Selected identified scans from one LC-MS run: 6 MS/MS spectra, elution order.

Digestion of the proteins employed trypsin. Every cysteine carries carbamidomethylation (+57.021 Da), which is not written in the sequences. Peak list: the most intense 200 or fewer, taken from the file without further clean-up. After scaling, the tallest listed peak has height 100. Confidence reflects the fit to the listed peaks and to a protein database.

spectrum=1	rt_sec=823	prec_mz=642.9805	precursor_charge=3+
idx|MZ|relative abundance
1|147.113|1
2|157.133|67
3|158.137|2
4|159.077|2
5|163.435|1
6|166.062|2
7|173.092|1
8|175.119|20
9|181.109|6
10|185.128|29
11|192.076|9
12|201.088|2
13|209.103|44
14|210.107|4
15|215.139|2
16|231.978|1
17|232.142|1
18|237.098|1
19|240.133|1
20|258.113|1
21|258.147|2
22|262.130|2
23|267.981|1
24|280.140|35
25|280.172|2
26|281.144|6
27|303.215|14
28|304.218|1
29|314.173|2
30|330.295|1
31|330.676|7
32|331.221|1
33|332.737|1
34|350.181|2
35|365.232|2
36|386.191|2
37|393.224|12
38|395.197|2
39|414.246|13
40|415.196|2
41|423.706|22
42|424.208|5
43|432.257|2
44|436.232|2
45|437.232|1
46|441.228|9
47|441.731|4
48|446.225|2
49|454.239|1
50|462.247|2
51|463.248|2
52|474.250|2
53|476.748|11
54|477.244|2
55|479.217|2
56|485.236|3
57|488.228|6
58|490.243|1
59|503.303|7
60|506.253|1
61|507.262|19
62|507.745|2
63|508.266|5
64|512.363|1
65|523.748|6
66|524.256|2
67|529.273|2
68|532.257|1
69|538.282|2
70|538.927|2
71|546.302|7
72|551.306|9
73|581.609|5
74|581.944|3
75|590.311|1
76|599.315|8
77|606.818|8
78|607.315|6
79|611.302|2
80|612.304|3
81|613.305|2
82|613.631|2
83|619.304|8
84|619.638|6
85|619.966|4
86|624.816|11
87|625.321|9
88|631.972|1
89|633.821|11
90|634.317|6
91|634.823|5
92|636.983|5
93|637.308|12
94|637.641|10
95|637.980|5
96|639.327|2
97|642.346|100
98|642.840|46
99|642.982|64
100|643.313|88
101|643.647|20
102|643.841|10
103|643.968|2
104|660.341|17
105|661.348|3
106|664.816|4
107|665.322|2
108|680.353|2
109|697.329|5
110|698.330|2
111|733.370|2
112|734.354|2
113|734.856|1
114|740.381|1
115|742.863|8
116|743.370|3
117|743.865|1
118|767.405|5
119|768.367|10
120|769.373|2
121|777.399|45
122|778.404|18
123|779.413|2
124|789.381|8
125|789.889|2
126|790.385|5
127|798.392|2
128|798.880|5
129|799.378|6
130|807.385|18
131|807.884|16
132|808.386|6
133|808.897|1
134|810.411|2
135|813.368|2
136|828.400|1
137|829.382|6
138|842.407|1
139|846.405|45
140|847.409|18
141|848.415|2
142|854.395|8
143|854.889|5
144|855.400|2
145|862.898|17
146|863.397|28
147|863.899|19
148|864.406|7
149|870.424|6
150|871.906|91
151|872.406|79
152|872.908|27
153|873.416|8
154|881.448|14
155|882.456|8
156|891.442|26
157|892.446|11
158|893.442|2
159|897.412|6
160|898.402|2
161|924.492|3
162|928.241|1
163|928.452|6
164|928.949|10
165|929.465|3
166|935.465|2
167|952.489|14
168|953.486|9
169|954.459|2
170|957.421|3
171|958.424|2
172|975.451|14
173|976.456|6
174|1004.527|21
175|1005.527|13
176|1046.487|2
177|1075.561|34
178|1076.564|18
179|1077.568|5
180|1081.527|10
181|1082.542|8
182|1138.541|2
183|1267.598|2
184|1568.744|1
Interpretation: ALEERPANAEGENNEKR - 99%
Formula: C77H127N27O31
Peak assignments: 175.119 [y1], 303.215 [y2], 432.257 [y3], 546.302 [y4], 660.341 [y5], 330.676 [y5^2], 789.381 [y6], 395.197 [y6^2], 846.405 [y7], 423.706 [y7^2], 975.451 [y8], 488.228 [y8^2], 1046.487 [y9], 523.748 [y9^2], 664.816 [y12^2], 742.863 [y13^2], 807.385 [y14^2], 871.906 [y15^2], 581.609 [y15^3], 928.452 [y16^2], 619.304 [y16^3], 185.128 [b2], 314.173 [b3], 599.315 [b5], 767.405 [b7], 881.448 [b8], 441.228 [b8^2], 952.489 [b9], 476.748 [b9^2], 1081.527 [b10], 1138.541 [b11], 1267.598 [b12], 414.246 [y3-H2O], 529.273 [y4-NH3], 386.191 [y6-H2O^2], 828.400 [y7-H2O], 829.382 [y7-NH3], 415.196 [y7-NH3^2], 734.354 [y13-NH3^2], 798.880 [y14-NH3^2], 862.898 [y15-H2O^2], 863.397 [y15-NH3^2], 935.465 [b9-NH3], 532.257 [b10-H2O^2], 157.133 [a2], 924.492 [a9], 636.983 [prec-H2O^3], 637.308 [prec-NH3^3], 642.982 [prec^3], 173.092 [internal AE-CO], 201.088 [internal AE], 240.133 [internal EK-H2O], 258.147 [internal EK], 454.239 [internal ERPA], 158.137 [a2+i], 304.218 [y2+i], 424.208 [y7^2+i], 441.731 [b8^2+i], 581.944 [y15^3+i], 619.638 [y16^3+i], 637.641 [prec-NH3^3+i], 637.980 [prec-NH3^3+2i], 643.313 [prec^3+i], 643.647 [prec^3+2i], 661.348 [y5+i], 665.322 [y12^2+i], 734.856 [y13-NH3^2+i], 743.370 [y13^2+i], 790.385 [y6+i], 799.378 [y14-NH3^2+i], 807.884 [y14^2+i], 808.386 [y14^2+2i], 847.409 [y7+i], 848.415 [y7+2i], 863.899 [y15-NH3^2+i], 864.406 [y15-NH3^2+2i], 872.406 [y15^2+i], 872.908 [y15^2+2i], 873.416 [y15^2+3i], 882.456 [b8+i], 928.949 [y16^2+i], 953.486 [b9+i], 976.456 [y8+i]
Probable second peptide in the scan: AHALNPEHPAAR (2+), giving 209.103 [b2], 280.140 [b3], 393.224 [b4], 551.306 [y5], 777.399 [y7], 870.424 [b8], 891.442 [y8], 1004.527 [y9], 1075.561 [y10]

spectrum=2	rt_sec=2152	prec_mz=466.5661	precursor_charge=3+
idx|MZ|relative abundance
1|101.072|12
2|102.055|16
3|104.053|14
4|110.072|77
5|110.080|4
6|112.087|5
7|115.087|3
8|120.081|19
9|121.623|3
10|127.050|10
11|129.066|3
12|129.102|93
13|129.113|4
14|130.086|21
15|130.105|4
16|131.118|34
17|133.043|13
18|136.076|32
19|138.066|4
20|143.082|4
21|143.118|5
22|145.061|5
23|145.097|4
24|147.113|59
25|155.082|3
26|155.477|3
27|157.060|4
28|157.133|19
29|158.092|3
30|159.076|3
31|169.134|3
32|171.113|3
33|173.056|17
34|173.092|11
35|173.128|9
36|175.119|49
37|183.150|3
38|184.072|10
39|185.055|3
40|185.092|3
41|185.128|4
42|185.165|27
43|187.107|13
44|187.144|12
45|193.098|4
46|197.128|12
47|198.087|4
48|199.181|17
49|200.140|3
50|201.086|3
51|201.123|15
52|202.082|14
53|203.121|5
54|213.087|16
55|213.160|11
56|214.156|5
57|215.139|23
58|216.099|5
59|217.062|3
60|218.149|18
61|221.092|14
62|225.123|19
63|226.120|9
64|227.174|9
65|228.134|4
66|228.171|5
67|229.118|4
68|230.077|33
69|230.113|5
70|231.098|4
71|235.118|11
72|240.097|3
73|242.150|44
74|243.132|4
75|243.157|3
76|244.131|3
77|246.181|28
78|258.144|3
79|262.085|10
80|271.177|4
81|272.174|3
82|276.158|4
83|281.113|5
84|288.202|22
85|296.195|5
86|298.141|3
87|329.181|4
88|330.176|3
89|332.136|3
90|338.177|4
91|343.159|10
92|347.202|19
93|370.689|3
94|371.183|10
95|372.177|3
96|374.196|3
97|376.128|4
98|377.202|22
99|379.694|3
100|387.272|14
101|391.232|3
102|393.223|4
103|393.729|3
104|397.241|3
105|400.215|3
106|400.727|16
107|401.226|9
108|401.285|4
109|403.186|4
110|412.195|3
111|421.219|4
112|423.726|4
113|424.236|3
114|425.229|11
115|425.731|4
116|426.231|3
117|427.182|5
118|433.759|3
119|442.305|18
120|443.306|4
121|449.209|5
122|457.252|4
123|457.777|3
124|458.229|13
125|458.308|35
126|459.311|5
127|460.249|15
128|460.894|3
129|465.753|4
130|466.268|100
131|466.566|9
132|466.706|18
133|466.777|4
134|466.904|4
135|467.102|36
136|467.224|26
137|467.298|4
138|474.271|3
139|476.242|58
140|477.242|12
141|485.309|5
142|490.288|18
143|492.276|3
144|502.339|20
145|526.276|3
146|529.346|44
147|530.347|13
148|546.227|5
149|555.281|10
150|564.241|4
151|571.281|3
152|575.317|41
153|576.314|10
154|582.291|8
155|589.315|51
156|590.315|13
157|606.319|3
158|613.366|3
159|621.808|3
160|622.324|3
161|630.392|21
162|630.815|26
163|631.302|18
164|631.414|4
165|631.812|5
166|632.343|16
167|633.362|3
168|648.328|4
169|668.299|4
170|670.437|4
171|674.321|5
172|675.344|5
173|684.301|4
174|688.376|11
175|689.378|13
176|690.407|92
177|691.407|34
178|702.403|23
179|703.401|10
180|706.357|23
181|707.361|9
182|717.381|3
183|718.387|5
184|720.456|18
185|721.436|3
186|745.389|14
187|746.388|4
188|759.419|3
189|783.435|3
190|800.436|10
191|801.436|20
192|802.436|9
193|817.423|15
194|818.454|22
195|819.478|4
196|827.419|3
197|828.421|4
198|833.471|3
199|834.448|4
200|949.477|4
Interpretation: HPDVDKMVEATR - 99%
Formula: C58H96N18O20S
Peak assignments: 175.119 [y1], 347.202 [y3], 476.242 [y4], 575.317 [y5], 706.357 [y6], 834.448 [y7], 949.477 [y8], 582.291 [y10^2], 630.815 [y11^2], 235.118 [b2], 449.209 [b4], 564.241 [b5], 412.195 [b7^2], 158.092 [y1-NH3], 330.176 [y3-NH3], 458.229 [y4-H2O], 230.113 [y4-NH3^2], 817.423 [y7-NH3], 621.808 [y11-H2O^2], 332.136 [b3-H2O], 546.227 [b5-H2O], 674.321 [b6-H2O], 403.186 [b7-H2O^2], 421.219 [a4], 460.894 [prec-NH3^3], 466.566 [prec^3], 427.182 [internal PDVD], 102.055 [imm(E)], 104.053 [imm(M)], 110.072 [imm(H)], 112.087 [imm(R-NH3)], 129.113 [imm(R)], 466.904 [prec^3+i], 477.242 [y4+i], 707.361 [y6+i]

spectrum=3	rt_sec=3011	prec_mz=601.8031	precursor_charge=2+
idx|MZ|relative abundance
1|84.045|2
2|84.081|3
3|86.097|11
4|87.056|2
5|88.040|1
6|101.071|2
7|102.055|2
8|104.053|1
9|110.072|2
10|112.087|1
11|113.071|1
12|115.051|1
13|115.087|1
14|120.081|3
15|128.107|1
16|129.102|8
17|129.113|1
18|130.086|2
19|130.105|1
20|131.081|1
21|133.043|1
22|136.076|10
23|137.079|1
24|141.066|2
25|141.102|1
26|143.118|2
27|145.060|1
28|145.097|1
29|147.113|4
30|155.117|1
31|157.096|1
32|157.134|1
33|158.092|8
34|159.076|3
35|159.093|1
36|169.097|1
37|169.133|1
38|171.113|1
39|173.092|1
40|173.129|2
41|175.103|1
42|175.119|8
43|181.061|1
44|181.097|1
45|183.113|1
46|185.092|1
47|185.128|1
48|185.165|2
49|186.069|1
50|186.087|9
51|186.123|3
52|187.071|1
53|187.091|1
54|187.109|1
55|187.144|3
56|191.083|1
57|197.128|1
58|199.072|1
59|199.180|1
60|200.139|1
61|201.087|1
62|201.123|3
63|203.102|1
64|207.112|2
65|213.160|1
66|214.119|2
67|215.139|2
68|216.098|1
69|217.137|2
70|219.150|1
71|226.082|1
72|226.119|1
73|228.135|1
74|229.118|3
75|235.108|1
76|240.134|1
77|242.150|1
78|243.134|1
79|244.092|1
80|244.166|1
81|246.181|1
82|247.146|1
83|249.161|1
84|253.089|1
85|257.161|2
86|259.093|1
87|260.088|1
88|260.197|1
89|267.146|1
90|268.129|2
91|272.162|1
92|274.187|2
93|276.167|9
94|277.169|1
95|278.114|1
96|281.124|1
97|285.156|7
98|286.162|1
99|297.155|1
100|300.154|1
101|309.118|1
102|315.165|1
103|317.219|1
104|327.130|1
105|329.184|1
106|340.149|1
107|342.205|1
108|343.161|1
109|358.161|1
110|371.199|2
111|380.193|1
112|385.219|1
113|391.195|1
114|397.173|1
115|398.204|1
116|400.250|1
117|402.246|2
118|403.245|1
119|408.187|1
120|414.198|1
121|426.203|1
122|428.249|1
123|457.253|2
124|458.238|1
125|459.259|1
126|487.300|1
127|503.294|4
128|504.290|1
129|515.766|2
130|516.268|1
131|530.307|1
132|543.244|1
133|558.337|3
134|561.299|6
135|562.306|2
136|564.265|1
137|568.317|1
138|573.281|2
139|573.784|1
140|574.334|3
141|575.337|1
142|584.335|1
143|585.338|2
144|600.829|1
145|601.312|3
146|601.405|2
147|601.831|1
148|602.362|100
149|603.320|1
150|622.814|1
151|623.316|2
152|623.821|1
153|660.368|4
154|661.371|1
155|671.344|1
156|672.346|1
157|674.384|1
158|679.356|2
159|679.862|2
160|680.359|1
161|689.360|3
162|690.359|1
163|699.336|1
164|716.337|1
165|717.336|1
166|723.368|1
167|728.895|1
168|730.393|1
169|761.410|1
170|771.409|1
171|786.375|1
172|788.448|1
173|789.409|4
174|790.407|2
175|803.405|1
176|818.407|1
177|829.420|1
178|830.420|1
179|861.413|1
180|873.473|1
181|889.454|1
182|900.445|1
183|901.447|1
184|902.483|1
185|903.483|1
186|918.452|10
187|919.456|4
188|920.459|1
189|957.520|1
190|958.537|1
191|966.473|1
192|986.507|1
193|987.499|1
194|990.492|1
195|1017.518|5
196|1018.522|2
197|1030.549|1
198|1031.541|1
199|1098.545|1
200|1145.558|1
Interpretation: NAVEEVGIDTR - 99%
Formula: C49H83N15O20
Peak assignments: 175.119 [y1], 276.167 [y2], 391.195 [y3], 561.299 [y5], 660.368 [y6], 789.409 [y7], 918.452 [y8], 1017.518 [y9], 186.087 [b2], 285.156 [b3], 414.198 [b4], 543.244 [b5], 699.336 [b7], 900.445 [y8-H2O], 267.146 [b3-H2O], 268.129 [b3-NH3], 397.173 [b4-NH3], 87.056 [a1], 158.092 [a2], 257.161 [a3], 300.154 [internal AVE], 340.149 [internal VEE-H2O], 358.161 [internal VEE], 84.045 [imm(E-H2O)], 86.097 [imm(L/I)], 88.040 [imm(D)], 102.055 [imm(E)], 112.087 [imm(R-NH3)], 129.113 [imm(R)], 187.091 [b2+i], 277.169 [y2+i], 562.306 [y5+i], 661.371 [y6+i], 790.407 [y7+i], 901.447 [y8-H2O+i], 919.456 [y8+i], 920.459 [y8+2i], 1018.522 [y9+i]

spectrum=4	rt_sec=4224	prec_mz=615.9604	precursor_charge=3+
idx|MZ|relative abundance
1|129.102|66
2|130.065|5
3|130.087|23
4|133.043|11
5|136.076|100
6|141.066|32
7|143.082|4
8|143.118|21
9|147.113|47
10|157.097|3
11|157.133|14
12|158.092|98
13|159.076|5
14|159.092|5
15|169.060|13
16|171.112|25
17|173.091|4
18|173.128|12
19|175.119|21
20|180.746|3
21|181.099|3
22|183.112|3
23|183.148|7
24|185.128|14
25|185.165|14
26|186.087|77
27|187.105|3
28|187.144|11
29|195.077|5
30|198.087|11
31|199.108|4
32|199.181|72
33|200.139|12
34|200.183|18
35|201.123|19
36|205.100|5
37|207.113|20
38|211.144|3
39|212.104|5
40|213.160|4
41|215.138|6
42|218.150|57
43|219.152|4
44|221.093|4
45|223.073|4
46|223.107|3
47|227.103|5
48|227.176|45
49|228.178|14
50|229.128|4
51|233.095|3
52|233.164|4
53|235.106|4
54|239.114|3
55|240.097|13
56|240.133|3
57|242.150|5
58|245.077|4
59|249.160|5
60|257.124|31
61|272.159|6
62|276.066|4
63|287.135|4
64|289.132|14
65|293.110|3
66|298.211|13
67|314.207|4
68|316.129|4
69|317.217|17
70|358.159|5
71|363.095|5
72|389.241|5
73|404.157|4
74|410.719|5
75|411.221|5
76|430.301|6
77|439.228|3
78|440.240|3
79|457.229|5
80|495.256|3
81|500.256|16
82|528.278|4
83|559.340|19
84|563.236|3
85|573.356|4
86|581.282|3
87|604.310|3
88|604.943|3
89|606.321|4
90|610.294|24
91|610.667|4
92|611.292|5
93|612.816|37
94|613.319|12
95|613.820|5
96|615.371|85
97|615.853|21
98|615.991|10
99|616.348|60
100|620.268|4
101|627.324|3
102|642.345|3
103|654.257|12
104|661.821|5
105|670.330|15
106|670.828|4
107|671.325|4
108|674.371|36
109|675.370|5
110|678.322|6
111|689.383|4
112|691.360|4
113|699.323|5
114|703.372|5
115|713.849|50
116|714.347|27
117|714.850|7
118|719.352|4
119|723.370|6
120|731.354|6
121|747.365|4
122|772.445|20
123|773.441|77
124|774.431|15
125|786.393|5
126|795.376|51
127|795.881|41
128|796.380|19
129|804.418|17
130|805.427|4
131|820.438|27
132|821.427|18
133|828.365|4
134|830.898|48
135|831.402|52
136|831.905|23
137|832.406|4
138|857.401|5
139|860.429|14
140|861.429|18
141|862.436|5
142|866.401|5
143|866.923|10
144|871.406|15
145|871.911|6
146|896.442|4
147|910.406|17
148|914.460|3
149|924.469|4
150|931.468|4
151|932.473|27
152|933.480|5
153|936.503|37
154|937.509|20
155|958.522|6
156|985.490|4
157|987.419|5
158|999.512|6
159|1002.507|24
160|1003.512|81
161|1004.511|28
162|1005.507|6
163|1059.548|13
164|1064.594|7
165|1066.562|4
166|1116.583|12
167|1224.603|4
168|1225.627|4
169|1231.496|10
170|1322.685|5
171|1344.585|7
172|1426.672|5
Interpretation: NAAYSDCKYVDELVAK - 99%
Formula: C80H124N20O28S
Peak assignments: 147.113 [y1], 218.150 [y2], 317.217 [y3], 430.301 [y4], 559.340 [y5], 674.371 [y6], 773.441 [y7], 936.503 [y8], 1064.594 [y9], 612.816 [y10^2], 670.330 [y11^2], 1426.672 [y12], 713.849 [y12^2], 795.376 [y13^2], 830.898 [y14^2], 186.087 [b2], 257.124 [b3], 129.102 [y1-H2O], 130.087 [y1-NH3], 200.139 [y2-H2O], 201.123 [y2-NH3], 604.310 [y10-NH3^2], 661.821 [y11-NH3^2], 857.401 [y15-H2O^2], 169.060 [b2-NH3], 239.114 [b3-H2O], 240.097 [b3-NH3], 158.092 [a2], 229.128 [a3], 143.082 [internal AA], 143.118 [internal VA-CO], 171.112 [internal VA], 185.165 [internal LV-CO], 207.113 [internal AY-CO], 213.160 [internal LV], 235.106 [internal AY], 245.077 [internal DE], 276.066 [internal DC], 289.132 [internal CK], 358.159 [internal DEL], 363.095 [internal SDC], 404.157 [internal DCK], 457.229 [internal VDEL], 133.043 [imm(C(cam))], 136.076 [imm(Y)], 219.152 [y2+i], 613.319 [y10^2+i], 613.820 [y10^2+2i], 670.828 [y11^2+i], 671.325 [y11^2+2i], 675.370 [y6+i], 714.347 [y12^2+i], 714.850 [y12^2+2i], 795.881 [y13^2+i], 796.380 [y13^2+2i], 831.402 [y14^2+i], 831.905 [y14^2+2i], 832.406 [y14^2+3i], 937.509 [y8+i]
Probable second peptide in the scan: ILAAGDDAILEK (2+), giving 227.176 [b2], 298.211 [b3], 389.241 [y3], 573.356 [y5], 860.429 [y8], 931.468 [y9], 1002.507 [y10]

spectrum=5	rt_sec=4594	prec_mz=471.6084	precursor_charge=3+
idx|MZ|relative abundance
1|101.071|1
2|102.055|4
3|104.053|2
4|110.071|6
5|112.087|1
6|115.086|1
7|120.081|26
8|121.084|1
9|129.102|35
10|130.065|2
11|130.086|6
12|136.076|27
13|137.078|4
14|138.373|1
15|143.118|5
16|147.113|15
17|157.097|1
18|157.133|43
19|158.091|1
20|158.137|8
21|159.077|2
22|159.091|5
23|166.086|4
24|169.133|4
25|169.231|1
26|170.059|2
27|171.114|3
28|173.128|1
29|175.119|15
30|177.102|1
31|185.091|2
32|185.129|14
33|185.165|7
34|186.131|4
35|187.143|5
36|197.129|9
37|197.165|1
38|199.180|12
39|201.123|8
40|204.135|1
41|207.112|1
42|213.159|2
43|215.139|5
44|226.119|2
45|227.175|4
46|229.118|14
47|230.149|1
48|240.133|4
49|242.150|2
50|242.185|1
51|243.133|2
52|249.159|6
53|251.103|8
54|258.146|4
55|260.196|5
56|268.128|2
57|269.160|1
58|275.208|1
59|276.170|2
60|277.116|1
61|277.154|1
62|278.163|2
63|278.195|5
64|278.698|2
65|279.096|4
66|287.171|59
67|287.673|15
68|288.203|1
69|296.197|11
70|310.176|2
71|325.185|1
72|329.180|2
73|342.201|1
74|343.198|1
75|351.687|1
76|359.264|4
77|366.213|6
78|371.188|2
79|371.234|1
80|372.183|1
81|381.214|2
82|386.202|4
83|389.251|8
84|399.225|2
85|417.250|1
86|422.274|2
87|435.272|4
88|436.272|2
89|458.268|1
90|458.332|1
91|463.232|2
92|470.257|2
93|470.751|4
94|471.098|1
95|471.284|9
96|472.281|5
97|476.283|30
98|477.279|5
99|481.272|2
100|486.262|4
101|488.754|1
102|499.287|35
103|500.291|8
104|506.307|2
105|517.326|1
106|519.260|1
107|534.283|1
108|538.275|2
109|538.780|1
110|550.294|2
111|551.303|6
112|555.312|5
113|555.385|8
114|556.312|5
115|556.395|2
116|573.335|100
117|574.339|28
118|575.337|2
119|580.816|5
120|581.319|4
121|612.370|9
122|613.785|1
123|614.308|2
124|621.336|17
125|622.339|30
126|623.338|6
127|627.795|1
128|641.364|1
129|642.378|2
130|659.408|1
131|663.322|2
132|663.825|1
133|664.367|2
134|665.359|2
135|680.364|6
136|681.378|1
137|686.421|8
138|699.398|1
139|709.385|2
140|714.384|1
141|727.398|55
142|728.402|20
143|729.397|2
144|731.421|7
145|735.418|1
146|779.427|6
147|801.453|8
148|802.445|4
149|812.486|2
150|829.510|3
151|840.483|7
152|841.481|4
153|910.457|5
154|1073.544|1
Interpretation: KEAGIIDLPSTLR - 99%
Formula: C62H109N17O20
Peak assignments: 175.119 [y1], 288.203 [y2], 389.251 [y3], 476.283 [y4], 573.335 [y5], 287.171 [y5^2], 686.421 [y6], 801.453 [y7], 258.146 [b2], 329.180 [b3], 386.202 [b4], 499.287 [b5], 612.370 [b6], 727.398 [b7], 840.483 [b8], 158.091 [y1-NH3], 458.268 [y4-H2O], 556.312 [y5-NH3], 278.163 [y5-H2O^2], 240.133 [b2-H2O], 185.091 [b4-NH3^2], 481.272 [b5-H2O], 709.385 [b7-H2O], 230.149 [a2], 812.486 [a8], 143.118 [internal GI-CO], 171.114 [internal GI], 187.143 [internal TL-CO], 197.129 [internal TL-H2O], 199.180 [internal II-CO], 201.123 [internal ID-CO], 215.139 [internal TL], 227.175 [internal II], 229.118 [internal ID], 242.150 [internal AGI], 342.201 [internal IID], 399.225 [internal GIID], 102.055 [imm(E)], 112.087 [imm(R-NH3)], 287.673 [y5^2+i], 500.291 [b5+i], 574.339 [y5+i], 575.337 [y5+2i], 728.402 [b7+i], 841.481 [b8+i]

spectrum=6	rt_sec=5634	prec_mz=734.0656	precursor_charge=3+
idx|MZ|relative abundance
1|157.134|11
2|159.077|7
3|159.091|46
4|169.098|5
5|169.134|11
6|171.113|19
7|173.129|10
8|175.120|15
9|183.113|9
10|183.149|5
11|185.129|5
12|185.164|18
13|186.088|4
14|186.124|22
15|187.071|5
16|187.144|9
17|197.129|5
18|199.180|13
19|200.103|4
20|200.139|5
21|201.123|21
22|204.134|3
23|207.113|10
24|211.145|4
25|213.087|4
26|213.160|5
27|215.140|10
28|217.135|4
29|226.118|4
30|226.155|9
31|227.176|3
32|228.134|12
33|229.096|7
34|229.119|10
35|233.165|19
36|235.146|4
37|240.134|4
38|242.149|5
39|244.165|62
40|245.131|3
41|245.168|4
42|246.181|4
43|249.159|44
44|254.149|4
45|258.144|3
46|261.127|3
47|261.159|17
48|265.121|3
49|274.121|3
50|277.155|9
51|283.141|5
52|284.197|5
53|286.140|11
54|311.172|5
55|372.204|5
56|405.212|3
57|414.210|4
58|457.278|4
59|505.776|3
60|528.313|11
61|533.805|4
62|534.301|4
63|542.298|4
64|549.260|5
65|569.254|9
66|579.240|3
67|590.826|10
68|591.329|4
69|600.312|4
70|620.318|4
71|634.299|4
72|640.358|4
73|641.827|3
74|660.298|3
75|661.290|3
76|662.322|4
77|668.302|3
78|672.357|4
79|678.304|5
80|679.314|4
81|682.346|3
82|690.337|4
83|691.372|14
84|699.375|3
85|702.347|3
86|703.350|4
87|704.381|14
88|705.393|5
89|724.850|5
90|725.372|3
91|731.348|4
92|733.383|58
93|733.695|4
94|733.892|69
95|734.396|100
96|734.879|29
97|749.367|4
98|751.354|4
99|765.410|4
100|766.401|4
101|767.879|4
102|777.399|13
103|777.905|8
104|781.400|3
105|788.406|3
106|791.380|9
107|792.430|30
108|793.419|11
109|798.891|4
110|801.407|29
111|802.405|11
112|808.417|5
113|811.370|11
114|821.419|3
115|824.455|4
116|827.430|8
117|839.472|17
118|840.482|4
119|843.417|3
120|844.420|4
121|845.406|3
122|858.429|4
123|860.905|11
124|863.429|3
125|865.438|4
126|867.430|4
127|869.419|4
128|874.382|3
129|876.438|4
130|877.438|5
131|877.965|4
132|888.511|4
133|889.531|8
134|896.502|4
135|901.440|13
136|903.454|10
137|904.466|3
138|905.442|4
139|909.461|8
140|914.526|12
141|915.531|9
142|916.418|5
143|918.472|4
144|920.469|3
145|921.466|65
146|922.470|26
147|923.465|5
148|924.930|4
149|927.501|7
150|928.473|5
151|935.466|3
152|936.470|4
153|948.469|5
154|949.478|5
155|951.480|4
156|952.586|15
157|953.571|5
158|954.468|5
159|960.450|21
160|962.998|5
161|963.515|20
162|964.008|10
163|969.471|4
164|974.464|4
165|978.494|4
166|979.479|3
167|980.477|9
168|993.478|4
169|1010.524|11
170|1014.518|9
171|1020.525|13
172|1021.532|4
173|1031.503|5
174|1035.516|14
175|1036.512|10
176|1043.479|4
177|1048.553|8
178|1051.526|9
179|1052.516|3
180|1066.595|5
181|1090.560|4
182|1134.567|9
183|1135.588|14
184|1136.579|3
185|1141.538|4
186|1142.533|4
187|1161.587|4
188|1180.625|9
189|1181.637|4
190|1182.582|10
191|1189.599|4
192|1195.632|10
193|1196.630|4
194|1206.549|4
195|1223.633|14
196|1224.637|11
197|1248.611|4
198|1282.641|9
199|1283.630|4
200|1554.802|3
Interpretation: GLWGKPTVLNNVETYANVPK - 90%
Formula: C101H158N26O29
Peak assignments: 244.165 [y2], 457.278 [y4], 528.313 [y5], 691.372 [y6], 792.430 [y7], 921.466 [y8], 1020.525 [y9], 1134.567 [y10], 1248.611 [y11], 781.400 [y14^2], 171.113 [b2], 414.210 [b4], 542.298 [b5], 839.472 [b8], 1066.595 [b10], 533.805 [b10^2], 1180.625 [b11], 590.826 [b11^2], 640.358 [b12^2], 226.155 [y2-H2O], 903.454 [y8-H2O], 672.357 [y12-H2O^2], 821.419 [y15-NH3^2], 311.172 [b6-H2O^2], 920.469 [b17-H2O^2], 372.204 [internal WGK], 159.091 [imm(W)], 245.168 [y2+i], 591.329 [b11^2+i], 840.482 [b8+i], 922.470 [y8+i], 923.465 [y8+2i], 1021.532 [y9+i], 1181.637 [b11+i]